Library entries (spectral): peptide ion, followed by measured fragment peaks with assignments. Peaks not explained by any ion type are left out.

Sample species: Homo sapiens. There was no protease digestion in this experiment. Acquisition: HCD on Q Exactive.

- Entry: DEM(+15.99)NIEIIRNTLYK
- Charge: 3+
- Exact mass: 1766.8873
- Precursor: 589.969
m/z (Th)	Height (%)	Ion
129.103	34	y1-H2O
130.086	12	y1-NH3
136.076	34	imm. Y
147.113	21	y1
217.082	100	a2
245.077	32	b2
310.176	25	y2
374.101	7	b3-H2O
392.111	10	b3
454.274	6	y7(2+)
510.815	18	y8(2+)
566.334	6	y9-H2O(2+)
568.637	19	prec-CH4SO(3+)
575.335	59	y9(2+)
631.877	30	y10(2+)
680.385	10	y11-NH3(2+)
688.897	75	y11(2+)
730.417	36	y12-CH4SO(2+)
762.415	72	y12(2+)
1020.618	6	y8
1149.661	11	y9
END
Confidence: confident

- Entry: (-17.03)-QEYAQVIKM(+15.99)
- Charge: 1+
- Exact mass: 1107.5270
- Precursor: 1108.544
m/z (Th)	Height (%)	Ion
84.081	4	imm. K-NH3
86.097	4	imm. L/I
200.103	2	internal AQ
228.135	2	internal QV
242.187	8	internal IK
294.148	42	y2
341.218	3	internal QVI
363.166	4	internal YAQ
404.147	13	b3
407.232	34	y3
475.183	38	b4
492.211	8	internal EYAQ
506.304	5	y4
603.241	66	b5
634.359	3	y5
674.314	4	a6
702.307	80	b6
815.391	10	b7
1044.540	100	prec-CH4SO
1090.520	10	prec-H2O
END
Confidence: fairly confident

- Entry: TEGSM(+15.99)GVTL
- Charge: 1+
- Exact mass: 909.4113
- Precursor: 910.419
m/z (Th)	Height (%)	Ion
72.082	12	imm. V
86.097	26	imm. L/I
132.102	6	y1
231.099	5	b2
288.119	11	b3
292.097	14	internal GSM(+15.99)
304.133	24	internal M(+15.99)GV
349.117	6	internal GSM(+15.99)G
375.150	6	b4
391.167	12	internal SM(+15.99)GV
405.180	9	internal M(+15.99)GVT
504.175	36	b5-H2O
522.190	16	b5
536.277	18	y5
561.197	38	b6-H2O
579.207	18	b6
614.278	46	b7-CH4SO
650.282	65	a7
660.265	100	b7-H2O
662.326	10	y7-H2O
678.276	75	b7
680.329	18	y7
751.330	5	a8
761.314	25	b8-H2O
779.324	19	b8
846.420	16	prec-CH4SO
892.414	26	prec-H2O
END
Confidence: confident

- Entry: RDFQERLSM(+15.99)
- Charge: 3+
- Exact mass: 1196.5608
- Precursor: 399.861
m/z (Th)	Height (%)	Ion
84.045	38	imm. E-H2O
86.097	100	imm. L/I
101.071	9	imm. Q
102.055	16	imm. E
112.087	3	imm. R-NH3
120.081	22	imm. F
166.053	14	y1
189.087	8	y2-CH4SO
253.085	6	y2
272.135	17	b2
391.207	4	a3
408.194	9	b6-NH3(2+)
416.707	34	b6(2+)
419.203	10	b3
473.252	13	b7(2+)
507.760	15	b8-H2O(2+)
516.765	16	b8(2+)
522.269	5	y4
547.261	5	b4
587.314	5	y5-CH4SO
651.312	10	y5
END
Confidence: confident